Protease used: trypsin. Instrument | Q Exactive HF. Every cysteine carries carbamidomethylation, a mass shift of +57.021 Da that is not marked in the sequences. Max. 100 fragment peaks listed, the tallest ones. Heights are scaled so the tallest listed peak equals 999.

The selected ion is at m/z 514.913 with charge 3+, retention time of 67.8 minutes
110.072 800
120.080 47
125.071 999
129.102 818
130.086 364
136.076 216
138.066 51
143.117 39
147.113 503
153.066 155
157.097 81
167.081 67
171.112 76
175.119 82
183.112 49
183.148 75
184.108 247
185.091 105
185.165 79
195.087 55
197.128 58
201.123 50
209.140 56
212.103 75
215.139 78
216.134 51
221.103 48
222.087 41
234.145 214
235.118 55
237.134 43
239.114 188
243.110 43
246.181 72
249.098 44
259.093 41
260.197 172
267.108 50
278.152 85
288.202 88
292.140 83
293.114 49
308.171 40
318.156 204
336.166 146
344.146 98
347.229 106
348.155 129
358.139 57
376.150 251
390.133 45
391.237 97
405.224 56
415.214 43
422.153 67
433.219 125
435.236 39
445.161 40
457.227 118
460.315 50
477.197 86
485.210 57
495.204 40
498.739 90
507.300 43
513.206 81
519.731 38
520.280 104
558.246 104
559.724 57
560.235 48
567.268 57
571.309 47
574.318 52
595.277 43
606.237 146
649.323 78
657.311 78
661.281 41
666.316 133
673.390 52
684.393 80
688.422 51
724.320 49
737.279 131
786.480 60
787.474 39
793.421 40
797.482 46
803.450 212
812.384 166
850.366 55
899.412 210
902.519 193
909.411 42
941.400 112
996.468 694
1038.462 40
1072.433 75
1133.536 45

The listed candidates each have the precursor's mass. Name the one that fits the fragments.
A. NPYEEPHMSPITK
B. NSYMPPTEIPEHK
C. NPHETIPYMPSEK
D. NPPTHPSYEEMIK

NPPTHPSYEEMIK (D).

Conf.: very high
Annotated peaks: 110.072 [imm. H], 129.102 [y1-H2O], 130.086 [y1-NH3], 136.076 [imm. Y], 147.113 [y1], 184.108 [a2], 212.103 [b2], 260.197 [y2], 318.156 [int. PTH-H2O], 336.166 [int. PTH], 348.155 [int. PSY], 390.133 [int. EEM], 391.237 [y3], 422.153 [int. YEE], 433.219 [int. PPTH], 477.197 [int. PSYE], 498.739 [y8(2+)], 520.280 [y4], 567.268 [y9(2+)], 606.237 [int. PSYEE], 649.323 [y5], 657.311 [y11-H2O(2+)], 666.316 [y11(2+)], 737.279 [int. PSYEEM], 812.384 [y6], 899.412 [y7], 996.468 [y8], 1133.536 [y9]